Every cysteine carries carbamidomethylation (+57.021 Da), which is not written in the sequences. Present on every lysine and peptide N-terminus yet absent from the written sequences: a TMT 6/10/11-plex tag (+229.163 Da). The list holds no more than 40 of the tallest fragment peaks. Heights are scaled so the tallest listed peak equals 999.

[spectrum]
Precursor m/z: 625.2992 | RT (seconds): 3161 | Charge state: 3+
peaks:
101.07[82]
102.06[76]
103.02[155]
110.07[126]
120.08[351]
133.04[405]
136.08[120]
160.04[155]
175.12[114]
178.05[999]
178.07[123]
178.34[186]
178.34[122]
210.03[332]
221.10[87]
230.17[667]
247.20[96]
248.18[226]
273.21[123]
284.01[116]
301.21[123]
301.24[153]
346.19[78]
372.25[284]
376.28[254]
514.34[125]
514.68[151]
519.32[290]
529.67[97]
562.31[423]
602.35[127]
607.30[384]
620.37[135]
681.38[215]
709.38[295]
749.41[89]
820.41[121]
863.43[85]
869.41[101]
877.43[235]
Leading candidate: STSGFCQGGGVGGFGGGR, probability 0.90
Elemental formula: C75[13C]4H121N24[15N]O26S | Precursor mass error: +1.0 ppm | Explained intensity: 41% | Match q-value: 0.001 | Source protein: Keratin, type II cytoskeletal 1b (KRT77, Q7Z794) | Position in protein: 78-95 | Taxon: Homo sapiens | Neutral mass: 1872.876 Da
Peak annotations:
m/z 175.12: y1
m/z 346.19: y4
m/z 607.30: y7
m/z 820.41: y10
m/z 877.43: y11
m/z 562.31: b4
m/z 709.38: b5
m/z 869.41: b6
m/z 681.38: a5
m/z 101.07: immonium Q
m/z 120.08: immonium F
m/z 133.04: immonium C(cam)
m/z 230.17: tag ion

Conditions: The study covers Homo sapiens and Rattus norvegicus. Proteins were proteolysed with trypsin. Spectra from Orbitrap Fusion Lumos, fragmentation method HCD.